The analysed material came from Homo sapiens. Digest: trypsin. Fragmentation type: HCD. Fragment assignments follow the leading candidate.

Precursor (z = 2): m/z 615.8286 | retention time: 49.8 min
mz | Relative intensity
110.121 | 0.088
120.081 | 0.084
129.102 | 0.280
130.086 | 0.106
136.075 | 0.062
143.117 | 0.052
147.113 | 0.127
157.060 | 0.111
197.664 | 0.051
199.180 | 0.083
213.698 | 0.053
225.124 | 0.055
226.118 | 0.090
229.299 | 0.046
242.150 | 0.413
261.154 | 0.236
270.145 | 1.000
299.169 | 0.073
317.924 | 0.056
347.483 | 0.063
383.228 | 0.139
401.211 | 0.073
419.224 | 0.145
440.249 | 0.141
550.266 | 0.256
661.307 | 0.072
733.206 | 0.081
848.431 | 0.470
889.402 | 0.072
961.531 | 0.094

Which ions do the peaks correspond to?
y1+ +K	147.113
y2+ +N	261.154
y4+ +GT	419.224
y5+ +M	550.266
y8+ +GLQ	848.431
b1+ +[+42.0106]-N	157.060
b2+ +I	270.145
b3+ +I	383.228
b4+ +G	440.249
y1-H2O+	129.102
y1-NH3+	130.086
y4-H2O+	401.211
a2+	242.150
int. GLQ	299.169

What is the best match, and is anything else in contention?
[+42.0106]-NIIGLQMGTNK
P(correct): 99%
Alternatives: n/a

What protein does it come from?
Calponin-1 (CNN1, P51911), residues 162 to 172.

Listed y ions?
y1, y2, y4, y5 and y8.

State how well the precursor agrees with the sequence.
A theoretical m/z of 615.8292 puts the error at -0.9 ppm.

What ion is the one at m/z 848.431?
The ion at m/z 848.431 is y8+, corresponding to the last 8 residues (GLQMGTNK), charge 1+.